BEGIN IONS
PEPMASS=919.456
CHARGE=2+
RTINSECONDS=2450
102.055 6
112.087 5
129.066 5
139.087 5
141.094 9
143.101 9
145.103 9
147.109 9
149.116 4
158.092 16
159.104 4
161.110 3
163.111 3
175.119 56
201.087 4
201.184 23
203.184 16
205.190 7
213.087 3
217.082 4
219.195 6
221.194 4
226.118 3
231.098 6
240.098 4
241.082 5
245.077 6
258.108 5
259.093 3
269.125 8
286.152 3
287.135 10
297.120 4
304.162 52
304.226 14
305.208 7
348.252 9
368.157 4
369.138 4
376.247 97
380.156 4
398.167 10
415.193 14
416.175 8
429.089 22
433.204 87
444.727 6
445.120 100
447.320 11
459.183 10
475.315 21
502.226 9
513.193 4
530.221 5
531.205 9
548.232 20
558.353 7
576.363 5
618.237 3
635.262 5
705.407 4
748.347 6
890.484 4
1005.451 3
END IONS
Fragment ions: 175.119: y1+ +R | 304.162: y2+ +E | 433.204: y3+ +E | 548.232: y4+ +N(+0.98) | 635.262: y5+ +S | 748.347: y6+ +L | 1005.451: y9+ +GAE | 376.247: b1+ +(+304.21)-A | 475.315: b2+ +V | 576.363: b3+ +T | 705.407: b4+ +E | 890.484: b6+ +QG | 158.092: y1-NH3+ | 286.152: y2-H2O+ | 287.135: y2-NH3+ | 415.193: y3-H2O+ | 416.175: y3-NH3+ | 530.221: y4-H2O+ | 531.205: y4-NH3+ | 618.237: y5-NH3+ | 558.353: b3-H2O+ | 348.252: a1+ | 447.320: a2+ | 129.066: internal GA | 201.087: internal AE | 213.087: internal TE-H2O | 217.082: internal N(+0.98)E-CO | 231.098: internal TE | 240.098: internal EQ-H2O | 241.082: internal EE-H2O | 245.077: internal N(+0.98)E | 258.108: internal EQ | 259.093: internal EE | 102.055: imm. E | 112.087: imm. R-NH3 | 305.208: cleaved tag
ID: (+304.21)-AVTEQGAELSN(+0.98)EER [99%]
Mods: an iTRAQ 8-plex tag on the N-terminus and deamidation on N11 | Chemical formula: C68[13C]7H124N21[15N]O31 | Explained intensity: 62% | Order not fixed by the main ion series: A7-E8

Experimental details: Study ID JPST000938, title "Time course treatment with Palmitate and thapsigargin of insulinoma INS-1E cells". Species sampled: Rattus rattus. The sample: material: INS-1E insulinoma cells; strain: INS-1E. The protease here was trypsin. Instrument = LTQ Orbitrap Velos; fragmentation = HCD.